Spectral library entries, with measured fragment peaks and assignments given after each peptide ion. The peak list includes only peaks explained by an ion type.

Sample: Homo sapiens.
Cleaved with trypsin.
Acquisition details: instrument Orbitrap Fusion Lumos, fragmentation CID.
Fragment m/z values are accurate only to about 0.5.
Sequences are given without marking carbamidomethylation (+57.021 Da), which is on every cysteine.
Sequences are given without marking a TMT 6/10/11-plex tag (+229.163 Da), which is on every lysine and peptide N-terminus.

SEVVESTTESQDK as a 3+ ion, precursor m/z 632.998
587.5,100 b9-H2O++;491.4,76 y2;523.0,52 b8-H2O++;706.5,38 y4;376.4,35 y1;
619.5,23 y3;761.5,19 b12++;773.5,19 b5;472.4,17 b7-H2O++;961.6,16 b7;
835.5,14 y5;596.5,13 b9++;639.9,12 b10++;644.5,12 b4;1191.6,11 b9;
704.0,10 b11++;695.0,10 b11-H2O++;1062.6,9 b8;860.6,8 b6;545.4,8 b3;
689.4,6 y4-NH3;353.8,6 y4++;752.6,6 b12-H2O++;460.0,5 y6-H2O++;468.9,5 y6++;
936.5,5 y6;688.4,4 y4-H2O;817.5,4 y5-H2O;531.9,4 b8++;562.9,3 y8++;
481.4,3 b7++;943.6,3 b7-H2O
Est. probability: 99%

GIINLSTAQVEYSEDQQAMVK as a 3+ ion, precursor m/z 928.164
376.3,100 y1;1089.5,92 b18++;475.4,53 y2;678.5,52 b11++;677.5,47 y4;
606.5,45 y3;740.5,29 b5;614.2,27 b10++;1154.9,25 b19++;1226.8,24 b10;
1204.5,24 b20++;377.3,23 y1 isotope;1355.7,20 b11;999.6,18 b8;1356.8,18 b11 isotope;
827.5,16 b6;1080.3,15 b18-H2O++;805.6,15 y5;1264.6,14 y9;513.3,14 b3;
1000.6,13 b8 isotope
Est. probability: 99%